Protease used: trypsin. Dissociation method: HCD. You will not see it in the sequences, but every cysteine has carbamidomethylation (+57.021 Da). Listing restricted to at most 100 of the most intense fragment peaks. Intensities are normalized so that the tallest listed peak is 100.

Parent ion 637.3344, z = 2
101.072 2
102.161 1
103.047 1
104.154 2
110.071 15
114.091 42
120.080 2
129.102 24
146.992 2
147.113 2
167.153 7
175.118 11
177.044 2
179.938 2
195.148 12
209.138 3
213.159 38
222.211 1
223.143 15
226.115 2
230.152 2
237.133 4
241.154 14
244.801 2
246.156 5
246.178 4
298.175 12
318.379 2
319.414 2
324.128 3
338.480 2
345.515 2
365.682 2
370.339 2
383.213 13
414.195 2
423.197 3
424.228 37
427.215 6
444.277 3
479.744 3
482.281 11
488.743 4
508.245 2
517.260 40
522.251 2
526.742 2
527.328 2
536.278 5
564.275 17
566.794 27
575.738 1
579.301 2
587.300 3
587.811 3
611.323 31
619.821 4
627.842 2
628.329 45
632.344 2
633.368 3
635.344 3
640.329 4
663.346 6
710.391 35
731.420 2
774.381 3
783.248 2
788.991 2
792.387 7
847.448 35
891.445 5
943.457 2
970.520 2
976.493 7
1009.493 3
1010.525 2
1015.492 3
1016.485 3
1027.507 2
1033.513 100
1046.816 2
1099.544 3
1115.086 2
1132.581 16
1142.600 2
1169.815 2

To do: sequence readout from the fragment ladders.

Precursor neutral mass is 1272.654 Da (m/z 637.3344, charge state 2+).

Start at 19.018 (water plus a proton) and follow the y series from the C-terminus:
y1 175.118: +156.100 = R
y2 246.156: +71.038 = A
y3 383.213: +137.057 = H
y4 482.281: +99.068 = V
y5 611.323: +129.042 = E
y6 710.391: +99.068 = V
y7 847.448: +137.057 = H
y8 976.493: +129.045 = E
y9 1033.513: +57.020 = G
y10 1132.581: +99.068 = V
MH+ exceeds the last y ion by 141.08, corresponding to V with the terminal +42.01

b ladder as read from the N-terminus, with a proton (1.007) as the base:
b? 241.154: +240.147 = a stretch that the mass alone does not identify
b? 298.175: +57.021 = G
b? 427.215: +129.040 = E
b? 564.275: +137.060 = H
b? 663.346: +99.071 = V
b? 792.387: +129.041 = E
b? 891.445: +99.058 = V
b? 1099.544: +208.099 = a gap (could be A + H, in either order)
From the last b ion to the whole peptide (MH+ - H2O): 156.11 = R

Match: [Acetyl]-VVGEHVEVHAR, calculated mass 1272.657 Da.

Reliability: almost certain, 99%
Labelled peaks:
| m/z | ion |
|---|---|
| 175.118 | y_1+ |
| 246.156 | y_2+ |
| 383.213 | y_3+ |
| 482.281 | y_4+ |
| 611.323 | y_5+ |
| 710.391 | y_6+ |
| 847.448 | y_7+ |
| 424.228 | y_7++ |
| 976.493 | y_8+ |
| 1033.513 | y_9+ |
| 517.260 | y_9++ |
| 1132.581 | y_10+ |
| 566.794 | y_10++ |
| 241.154 | b_2+ |
| 298.175 | b_3+ |
| 427.215 | b_4+ |
| 564.275 | b_5+ |
| 663.346 | b_6+ |
| 792.387 | b_7+ |
| 891.445 | b_8+ |
| 1099.544 | b_10+ |
| 479.744 | y_8-H2O++ |
| 1016.485 | y_9-NH3+ |
| 223.143 | b_2-H2O+ |
| 774.381 | b_7-H2O+ |
| 114.091 | a_1+ |
| 213.159 | a_2+ |
| 536.278 | a_5+ |
| 635.344 | a_6+ |
| 628.329 | p-H2O++ |
| 209.138 | internal HV-CO |
| 237.133 | internal HV |
| 324.128 | internal GEH |
| 423.197 | internal VGEH |
| 110.071 | immonium H |